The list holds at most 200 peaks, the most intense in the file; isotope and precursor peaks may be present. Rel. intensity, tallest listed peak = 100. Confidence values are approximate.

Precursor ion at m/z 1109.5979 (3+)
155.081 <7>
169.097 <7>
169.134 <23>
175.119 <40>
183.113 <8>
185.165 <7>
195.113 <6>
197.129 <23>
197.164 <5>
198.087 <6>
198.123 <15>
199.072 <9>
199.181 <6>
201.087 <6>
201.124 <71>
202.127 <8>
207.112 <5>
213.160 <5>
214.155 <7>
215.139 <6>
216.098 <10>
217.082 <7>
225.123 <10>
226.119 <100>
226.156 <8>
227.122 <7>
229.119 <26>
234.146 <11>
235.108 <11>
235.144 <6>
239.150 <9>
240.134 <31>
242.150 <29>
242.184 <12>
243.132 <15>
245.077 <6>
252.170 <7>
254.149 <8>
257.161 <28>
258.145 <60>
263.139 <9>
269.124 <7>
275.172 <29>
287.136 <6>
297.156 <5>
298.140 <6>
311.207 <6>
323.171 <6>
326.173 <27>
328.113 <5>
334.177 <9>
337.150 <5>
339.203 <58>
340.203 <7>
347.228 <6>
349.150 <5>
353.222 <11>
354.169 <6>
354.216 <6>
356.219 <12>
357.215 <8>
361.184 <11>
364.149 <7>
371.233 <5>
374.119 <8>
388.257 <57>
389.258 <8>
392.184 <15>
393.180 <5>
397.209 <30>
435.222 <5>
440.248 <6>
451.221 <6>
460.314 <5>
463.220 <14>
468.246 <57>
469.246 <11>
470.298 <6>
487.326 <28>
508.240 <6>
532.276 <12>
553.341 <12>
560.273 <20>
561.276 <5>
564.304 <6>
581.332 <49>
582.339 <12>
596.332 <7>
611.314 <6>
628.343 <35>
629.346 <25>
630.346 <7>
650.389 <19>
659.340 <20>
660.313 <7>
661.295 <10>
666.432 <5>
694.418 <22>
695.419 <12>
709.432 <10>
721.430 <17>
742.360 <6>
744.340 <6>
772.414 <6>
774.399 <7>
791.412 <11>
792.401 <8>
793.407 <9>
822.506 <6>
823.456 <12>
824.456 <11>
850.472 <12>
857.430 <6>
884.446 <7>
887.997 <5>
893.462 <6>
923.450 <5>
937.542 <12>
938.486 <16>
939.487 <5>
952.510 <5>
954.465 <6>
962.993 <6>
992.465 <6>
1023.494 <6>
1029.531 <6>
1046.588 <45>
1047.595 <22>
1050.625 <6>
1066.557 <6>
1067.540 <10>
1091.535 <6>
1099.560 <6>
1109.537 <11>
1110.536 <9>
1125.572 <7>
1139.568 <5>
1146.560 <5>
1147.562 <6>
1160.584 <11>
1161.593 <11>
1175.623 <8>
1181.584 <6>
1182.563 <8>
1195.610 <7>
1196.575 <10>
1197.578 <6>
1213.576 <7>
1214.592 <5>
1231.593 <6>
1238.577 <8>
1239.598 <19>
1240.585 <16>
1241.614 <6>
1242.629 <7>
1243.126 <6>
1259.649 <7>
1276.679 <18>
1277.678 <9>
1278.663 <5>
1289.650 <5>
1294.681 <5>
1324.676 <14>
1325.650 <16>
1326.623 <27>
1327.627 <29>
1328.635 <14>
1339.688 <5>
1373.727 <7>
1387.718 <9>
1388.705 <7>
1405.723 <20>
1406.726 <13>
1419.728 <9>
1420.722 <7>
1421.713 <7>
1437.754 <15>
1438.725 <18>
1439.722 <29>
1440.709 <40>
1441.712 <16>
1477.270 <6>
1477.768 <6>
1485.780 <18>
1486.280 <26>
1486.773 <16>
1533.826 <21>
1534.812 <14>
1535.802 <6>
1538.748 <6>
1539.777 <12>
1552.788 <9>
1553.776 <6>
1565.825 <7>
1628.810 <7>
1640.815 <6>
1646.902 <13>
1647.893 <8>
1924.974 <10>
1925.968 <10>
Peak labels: 201.124 a2+, 202.127 a2+ 13C, 229.119 b2+, 257.161 y2-H2O+, 258.145 y2-NH3+, 275.172 y2+, 326.173 internal-EPV, 334.177 internal-AYV, 339.203 b3-H2O+, 340.203 b3-H2O+ 13C, 354.216 internal-KPQ, 356.219 internal-LEL, 357.215 b3+, 364.149 internal-EAY, 371.233 y3-NH3+, 374.119 internal-EDE, 388.257 y3+, 389.258 y3+ 13C, 397.209 internal-PVEA, 468.246 internal-PQLE, 469.246 internal-PQLE 13C, 470.298 y4-NH3+, 487.326 y4+, 560.273 internal-PVEAY, 561.276 internal-PVEAY 13C, 581.332 b10-H2O++, 650.389 y5+, 659.340 internal-PVEAYV, 694.418 internal-PQLELI, 695.419 internal-PQLELI 13C, 721.430 y6+, 850.472 y7+, 887.997 y15++, 937.542 b8+, 952.510 y16++, 1046.588 y9+, 1047.595 y9+ 13C, 1050.625 b9+, 1175.623 y10+, 1195.610 y20++, 1259.649 y11-NH3+, 1276.679 y11+, 1277.678 y11+ 13C, 1294.681 b11+, 1387.718 y12-H2O+, 1405.723 y12+, 1406.726 y12+ 13C, 1477.270 y25-NH3++, 1477.768 y25-NH3++ 13C, 1485.780 y25++, 1486.280 y25++ 13C, 1486.773 y25++ 13C2, 1533.826 y13+, 1552.788 b13+, 1646.902 y14+, 1647.893 y14+ 13C
What it could be:
#1 DIKPQLELIEDEEKLKETEPVEAYVLQK [0.99]
Molecular formula: C149H244N34O51
Monoisotopic mass: 3325.7545 Da
Explained intensity: 41%
Bond coverage: 19 of 27
Protein match: Microtubule associated protein 1B (MAP1B, A0ABI7Y8G7)
Protein positions: 853-880
Species: Felis catus
Measured neutral mass: 3325.772 Da
Further peaks fit a co-eluting peptide: DLYANTVLSGGTTMYPGIADR [z=2] - 175.119 y1+, 361.184 y3+, 392.184 b3+, 463.220 b4+, 628.343 y6+, 1023.494 y9+, 1091.535 b11+

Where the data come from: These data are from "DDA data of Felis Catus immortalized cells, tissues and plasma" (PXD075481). Species: Felis catus. Recorded for this sample: material: brain tissue; health: healthy. Proteolytic enzyme: trypsin. Instrument: Q Exactive HF (fragmentation by HCD).